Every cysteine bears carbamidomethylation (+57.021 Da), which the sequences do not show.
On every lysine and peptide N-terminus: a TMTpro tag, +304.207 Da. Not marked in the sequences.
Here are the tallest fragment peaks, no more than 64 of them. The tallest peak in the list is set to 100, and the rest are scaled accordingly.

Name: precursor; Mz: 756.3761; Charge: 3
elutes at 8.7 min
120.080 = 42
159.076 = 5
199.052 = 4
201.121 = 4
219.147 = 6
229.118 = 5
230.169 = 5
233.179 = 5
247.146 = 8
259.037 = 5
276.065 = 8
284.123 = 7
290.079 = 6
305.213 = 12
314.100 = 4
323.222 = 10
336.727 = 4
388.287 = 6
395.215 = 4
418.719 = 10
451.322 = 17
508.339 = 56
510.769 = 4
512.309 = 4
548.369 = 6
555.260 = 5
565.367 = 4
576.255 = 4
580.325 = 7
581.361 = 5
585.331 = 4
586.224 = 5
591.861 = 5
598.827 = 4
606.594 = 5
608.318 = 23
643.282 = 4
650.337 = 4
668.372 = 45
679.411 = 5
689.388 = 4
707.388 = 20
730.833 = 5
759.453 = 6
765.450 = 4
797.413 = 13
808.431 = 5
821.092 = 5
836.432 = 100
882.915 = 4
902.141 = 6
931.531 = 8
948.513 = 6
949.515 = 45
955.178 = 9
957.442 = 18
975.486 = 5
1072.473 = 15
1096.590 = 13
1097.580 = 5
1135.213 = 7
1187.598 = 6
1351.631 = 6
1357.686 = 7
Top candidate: SSEVEIFVDCECGK
Chance of being right: 99%
Next best: none in contention
Precursor mass error: -1.8 ppm | Share of listed intensity explained: 67% | Cleavages seen: 11 of 13 | Taxon: Homo sapiens | Order not fixed by the main ion series: S1-E3
Matched peaks:
451.322: y1
508.339: y2
668.372: y3
797.413: y4
957.442: y5
1072.473: y6
608.318: b3
707.388: b4
836.432: b5
949.515: b6
1096.590: b7
580.325: a3
808.431: a5
201.121: int(EV-CO)
219.147: int(FV-CO)
229.118: int(EV)
247.146: int(FV)
276.065: int(DC)
290.079: int(CE)
120.080: imm. F
305.213: cleaved tag

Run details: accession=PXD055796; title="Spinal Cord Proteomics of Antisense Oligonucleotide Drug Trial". Sample species: Homo sapiens. Sample details: run type: fraction series; material: spinal cord tissue; extract: high-pH reversed-phase peptide fraction; fraction: 54. Digestion of the proteins employed trypsin. Instrument and fragmentation method: Orbitrap Astral, HCD.